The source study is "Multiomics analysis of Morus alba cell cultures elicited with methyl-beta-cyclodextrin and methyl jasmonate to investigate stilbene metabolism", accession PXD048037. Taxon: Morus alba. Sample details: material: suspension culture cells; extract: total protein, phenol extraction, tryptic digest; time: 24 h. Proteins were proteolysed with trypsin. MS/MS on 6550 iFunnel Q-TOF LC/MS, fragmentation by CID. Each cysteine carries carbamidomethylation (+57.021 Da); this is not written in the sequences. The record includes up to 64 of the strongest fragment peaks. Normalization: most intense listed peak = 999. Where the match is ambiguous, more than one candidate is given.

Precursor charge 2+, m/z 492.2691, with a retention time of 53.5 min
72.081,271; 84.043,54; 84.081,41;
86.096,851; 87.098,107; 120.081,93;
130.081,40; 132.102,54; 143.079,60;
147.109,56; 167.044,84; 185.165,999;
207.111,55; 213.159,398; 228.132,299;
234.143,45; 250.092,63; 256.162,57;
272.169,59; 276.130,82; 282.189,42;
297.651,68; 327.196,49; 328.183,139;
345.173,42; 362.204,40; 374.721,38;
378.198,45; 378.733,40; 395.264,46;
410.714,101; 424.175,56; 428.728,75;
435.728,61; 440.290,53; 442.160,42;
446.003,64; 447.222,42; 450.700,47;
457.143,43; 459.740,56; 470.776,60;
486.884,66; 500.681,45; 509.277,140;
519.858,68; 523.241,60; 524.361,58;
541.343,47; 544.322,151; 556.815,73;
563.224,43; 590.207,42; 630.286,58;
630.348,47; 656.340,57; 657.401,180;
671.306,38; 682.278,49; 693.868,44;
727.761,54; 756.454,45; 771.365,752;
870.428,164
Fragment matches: 234.14 -> y2; 362.20 -> y3; 509.28 -> y4; 656.34 -> y5; 771.37 -> y6; 870.43 -> y7; 435.73 -> y7++; 213.16 -> b2; 328.18 -> b3; 345.17 -> y3-NH3; 185.17 -> a2; 72.08 -> Imm-V; 84.04 -> Imm-Q-NH3; 84.08 -> Imm-K-NH3; 86.10 -> Imm-L/I; 120.08 -> Imm-F; 87.10 -> Imm-L/I isotope
Shortlist:
#1 IVDFFQSK (90%)
Modified residues: none
Elemental formula: C47H70N10O13
Precursor mass error: +11.4 ppm
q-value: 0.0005
Residues whose order the peaks leave open: S7-K8